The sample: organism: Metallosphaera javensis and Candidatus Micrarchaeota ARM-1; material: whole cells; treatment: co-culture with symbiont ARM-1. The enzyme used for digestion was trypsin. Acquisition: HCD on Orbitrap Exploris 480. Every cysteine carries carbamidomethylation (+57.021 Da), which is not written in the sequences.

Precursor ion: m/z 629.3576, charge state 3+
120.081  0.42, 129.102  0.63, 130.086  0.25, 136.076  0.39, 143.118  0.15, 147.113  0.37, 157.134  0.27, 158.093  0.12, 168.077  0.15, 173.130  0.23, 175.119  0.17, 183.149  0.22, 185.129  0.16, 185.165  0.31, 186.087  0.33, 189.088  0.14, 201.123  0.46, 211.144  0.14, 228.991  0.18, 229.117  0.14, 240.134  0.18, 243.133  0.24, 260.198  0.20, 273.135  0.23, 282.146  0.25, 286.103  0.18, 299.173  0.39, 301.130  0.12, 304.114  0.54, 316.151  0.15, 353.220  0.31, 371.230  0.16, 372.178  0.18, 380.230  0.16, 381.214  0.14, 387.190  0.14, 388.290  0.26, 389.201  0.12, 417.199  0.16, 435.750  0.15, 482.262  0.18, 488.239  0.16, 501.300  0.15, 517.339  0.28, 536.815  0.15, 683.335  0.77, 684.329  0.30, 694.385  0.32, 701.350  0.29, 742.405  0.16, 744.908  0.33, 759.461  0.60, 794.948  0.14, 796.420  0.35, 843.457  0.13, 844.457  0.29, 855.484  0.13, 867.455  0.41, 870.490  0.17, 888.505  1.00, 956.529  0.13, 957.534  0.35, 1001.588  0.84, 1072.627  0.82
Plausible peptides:
1. QGLVTSDIALEEIEKLK (good)
Mods: none
Chemical formula: C83H144N20O29
Calculated monoisotopic mass: 1885.0408 Da
Error: +5.4 ppm
Order not shown by the fragments: Q1-G2, S6-D7, E12-I13
Peak identities: 129.102 = y1-H2O, 130.086 = y1-NH3, 147.113 = y1, 157.134 = IA-CO internal, 158.093 = a2, 168.077 = b2-H2O, 173.130 = VT-CO internal, 185.129 = IA internal, 186.087 = b2, 189.088 = TS internal, 201.123 = VT internal, 229.117 = DI internal, 243.133 = LE internal, 260.198 = y2, 282.146 = b3-NH3, 286.103 = TSD-H2O internal, 299.173 = b3, 304.114 = TSD internal, 316.151 = SDI internal, 371.230 = y6-H2O++, 372.178 = LEE internal, 380.230 = y6++, 381.214 = b4-NH3, 387.190 = SDIA internal, 388.290 = y3, 417.199 = TSDI internal, 435.750 = y7-H2O++, 482.262 = b5-NH3, 501.300 = y8++, 517.339 = y4, 536.815 = y9++, 683.335 = b7-H2O, 684.329 = b7-NH3, 694.385 = y12++, 701.350 = b7, 744.908 = y13++, 759.461 = y6, 796.420 = b8-H2O, 867.455 = b9-H2O, 870.490 = b16++, 888.505 = y7, 1001.588 = y8, 1072.627 = y9